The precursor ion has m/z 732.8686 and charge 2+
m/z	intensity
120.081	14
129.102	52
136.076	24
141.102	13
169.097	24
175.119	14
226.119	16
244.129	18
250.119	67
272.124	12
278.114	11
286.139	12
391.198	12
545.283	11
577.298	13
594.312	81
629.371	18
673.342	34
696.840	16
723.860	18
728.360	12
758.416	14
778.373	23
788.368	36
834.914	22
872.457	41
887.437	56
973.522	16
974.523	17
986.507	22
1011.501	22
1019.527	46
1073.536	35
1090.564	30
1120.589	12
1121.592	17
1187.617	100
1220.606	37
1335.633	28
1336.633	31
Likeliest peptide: NYPAFNEQIVNR
Chance of being right: 0.99
Modified residues: none | Molecular formula: C65H97N19O20 | Monoisotopic mass: 1463.7157 Da | Matched intensity: 50% | Cleavages seen: 7 of 11 | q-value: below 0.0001 | Observed mass: 1463.723 Da
Peak assignments:
mz,ion
1187.617,y10
594.312,y10++
250.119,a2
1019.527,y8
872.457,y7
1073.536,y9-NH3
1090.564,y9
169.097,internal PA
136.076,imm Y
723.860,parent-H2O++
629.371,y5
120.081,imm F
175.119,y1
758.416,y6
141.102,internal PA-CO
278.114,b2
Another precursor seems to contribute: KDFSVVDQSPWR, 2+, precursor 732.37. Ions: b2 244.129, b3 391.198, y4 545.283, b5 577.298, y5 673.342, y6 788.368, y7 887.437, y8 986.507, y10 1220.606, y11 1335.633

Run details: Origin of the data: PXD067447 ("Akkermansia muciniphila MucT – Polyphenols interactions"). The biological material was derived from Akkermansia muciniphila ATCC BAA-835. Conditions of this sample: strain: MucT (ATCC BAA-835); material: cells; medium: basal medium; treatment: vehicle control; time: 21 h. Digestion was done with trypsin. Instrument used: Orbitrap Exploris 480. Fragmentation used: HCD.